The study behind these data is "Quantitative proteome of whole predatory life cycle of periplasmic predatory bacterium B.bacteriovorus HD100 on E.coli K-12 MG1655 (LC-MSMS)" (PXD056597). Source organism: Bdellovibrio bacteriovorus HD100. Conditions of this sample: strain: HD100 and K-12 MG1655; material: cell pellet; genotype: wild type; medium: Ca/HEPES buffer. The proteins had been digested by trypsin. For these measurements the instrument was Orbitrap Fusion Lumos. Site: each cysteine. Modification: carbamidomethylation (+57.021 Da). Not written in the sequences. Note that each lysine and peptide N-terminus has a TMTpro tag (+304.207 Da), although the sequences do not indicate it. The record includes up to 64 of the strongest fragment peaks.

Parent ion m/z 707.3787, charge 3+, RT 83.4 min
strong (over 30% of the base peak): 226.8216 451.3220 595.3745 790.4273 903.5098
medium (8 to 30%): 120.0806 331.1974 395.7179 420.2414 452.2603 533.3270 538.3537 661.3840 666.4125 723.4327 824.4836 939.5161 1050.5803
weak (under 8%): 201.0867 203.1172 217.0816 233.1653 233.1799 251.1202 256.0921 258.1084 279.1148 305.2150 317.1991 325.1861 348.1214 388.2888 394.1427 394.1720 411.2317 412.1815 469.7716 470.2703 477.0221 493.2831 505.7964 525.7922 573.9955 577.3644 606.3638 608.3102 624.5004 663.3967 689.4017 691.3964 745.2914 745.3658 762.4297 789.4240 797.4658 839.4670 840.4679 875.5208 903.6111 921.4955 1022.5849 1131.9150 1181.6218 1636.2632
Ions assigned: y1 (451.3220) | y2 (538.3537) | y3 (595.3745) | y4 (666.4125) | y5 (723.4327) | y6 (824.4836) | y7 (939.5161) | b1 (420.2414) | b2 (533.3270) | b3 (661.3840) | b4 (790.4273) | b5 (903.5098) | b6 (1050.5803) | b7 (1181.6218) | y3-H2O (577.3644) | y7-H2O (921.4955) | a4 (762.4297) | a5 (875.5208) | a6 (1022.5849) | DT internal (217.0816) | FM-CO internal (251.1202) | QE internal (258.1084) | FM internal (279.1148) | MDT internal (348.1214) | FMD internal (394.1427) | immonium F (120.0806) | whole tag (305.2150)
Peptide call: DLQEIFMDTGAGSK
How sure: near certain, 99%
Lower-ranked matches: none close
Elemental formula: C80[13C]14H152N18[15N]4O30S; Calculated monoisotopic mass: 2119.1117 Da; Share of listed intensity explained: 69%; Bonds covered: 13 of 13; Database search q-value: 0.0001; Species: Bdellovibrio bacteriovorus; Observed mass: 2119.114 Da; Order not fixed by the main ion series: none